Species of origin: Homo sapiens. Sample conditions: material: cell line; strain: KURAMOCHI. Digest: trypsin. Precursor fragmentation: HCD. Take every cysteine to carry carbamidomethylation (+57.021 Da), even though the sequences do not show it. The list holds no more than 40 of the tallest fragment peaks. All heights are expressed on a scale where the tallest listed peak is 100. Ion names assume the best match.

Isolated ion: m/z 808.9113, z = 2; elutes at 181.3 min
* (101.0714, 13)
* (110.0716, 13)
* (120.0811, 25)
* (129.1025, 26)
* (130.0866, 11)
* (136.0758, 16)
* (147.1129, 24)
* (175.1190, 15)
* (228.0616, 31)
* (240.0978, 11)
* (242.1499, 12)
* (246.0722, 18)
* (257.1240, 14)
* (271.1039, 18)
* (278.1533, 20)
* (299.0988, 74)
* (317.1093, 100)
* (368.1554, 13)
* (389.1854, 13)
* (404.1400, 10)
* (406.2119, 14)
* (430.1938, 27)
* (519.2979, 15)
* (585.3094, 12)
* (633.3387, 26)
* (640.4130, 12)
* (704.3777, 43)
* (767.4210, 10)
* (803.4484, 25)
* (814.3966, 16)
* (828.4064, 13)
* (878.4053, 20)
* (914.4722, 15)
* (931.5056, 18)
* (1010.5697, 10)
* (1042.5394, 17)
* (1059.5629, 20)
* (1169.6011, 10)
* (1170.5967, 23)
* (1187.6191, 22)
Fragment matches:
147.1129,y1
278.1533,y2
406.2119,y3
519.2979,y4
633.3387,y5
704.3777,y6
803.4484,y7
931.5056,y8
1059.5629,y9
1187.6191,y10
246.0722,b2
317.1093,b3
430.1938,b4
129.1025,y1-H2O
130.0866,y1-NH3
389.1854,y3-NH3
914.4722,y8-NH3
1042.5394,y9-NH3
1170.5967,y10-NH3
228.0616,b2-H2O
299.0988,b3-H2O
242.1499,int IQ
257.1240,int QQ
101.0714,imm Q
Peptide: [+43.0058]-DSAIQQQVANLQMK [almost certain, 99%]
Mods: carbamylation on the N-terminus
Elemental formula: C66H113N21O24S
Calculated mass: 1615.7988 Da
Intensity explained: 73%
Source protein: Cytoplasmic dynein 1 heavy chain 1 (DYNC1H1, Q14204)
Organism: Homo sapiens
Measured neutral mass: 1615.808 Da